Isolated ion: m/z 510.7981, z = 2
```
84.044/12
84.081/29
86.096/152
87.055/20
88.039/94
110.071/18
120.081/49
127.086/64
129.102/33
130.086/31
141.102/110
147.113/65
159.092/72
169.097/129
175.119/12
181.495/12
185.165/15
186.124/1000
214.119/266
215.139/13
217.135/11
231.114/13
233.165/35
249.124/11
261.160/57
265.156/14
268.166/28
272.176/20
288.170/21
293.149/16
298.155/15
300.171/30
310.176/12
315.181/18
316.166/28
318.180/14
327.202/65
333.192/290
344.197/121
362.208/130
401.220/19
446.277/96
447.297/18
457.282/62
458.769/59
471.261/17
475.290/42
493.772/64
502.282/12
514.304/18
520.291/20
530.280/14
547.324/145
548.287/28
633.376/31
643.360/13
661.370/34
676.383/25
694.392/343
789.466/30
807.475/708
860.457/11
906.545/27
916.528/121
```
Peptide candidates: {"NVLFTLWK": "very high"}
Formula: C51H77N11O11; Theoretical neutral mass: 1019.5804 Da; Precursor error: +1.2 ppm; Explained intensity: 79%; Backbone bonds with an ion: 7 of 7; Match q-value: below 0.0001; Source protein: Transmembrane protein (TGME49_222300, S8GU09); Location: 1007-1014; Taxon: Toxoplasma gondii; Residues the ladder does not order: none
Peaks accounted for: 186.124: a2+ | 807.475: y6+ | 694.392: y5+ | 333.192: y2+ | 214.119: b2+ | 86.096: L/I immonium | 547.324: y4+ | 362.208: internal LFT | 344.197: internal LFT-H2O | 446.277: y3+ | 159.092: W immonium | 327.202: b3+ | 147.113: y1+ | 261.160: internal LF | 120.081: F immonium | 475.290: internal LFTL | 233.165: internal LF-CO | 129.102: y1-H2O+ | 130.086: y1-NH3+ | 300.171: internal LW | 789.466: y6-H2O+ | 84.081: K-NH3 immonium | 316.166: y2-NH3+ | 548.287: internal FTLW | 906.545: y7+ | 676.383: y5-H2O+ | 272.176: internal LW-CO | 87.055: a1+ | 401.220: internal TLW | 315.181: y2-H2O+ | 215.139: internal TL | 231.114: internal FT-H2O | 310.176: b3-NH3+ | 502.282: precursor-NH3++ | 249.124: internal FT

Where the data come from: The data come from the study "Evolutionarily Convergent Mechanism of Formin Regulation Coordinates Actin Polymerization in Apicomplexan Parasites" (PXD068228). The sample under study is from Toxoplasma gondii ME49. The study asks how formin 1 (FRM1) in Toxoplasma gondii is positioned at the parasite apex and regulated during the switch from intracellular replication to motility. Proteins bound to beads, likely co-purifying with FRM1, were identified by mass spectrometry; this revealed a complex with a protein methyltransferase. The sample: strain: ME49; extract: in-gel tryptic digest. The proteins were cleaved with trypsin. Tandem mass spectra were obtained on Orbitrap Eclipse.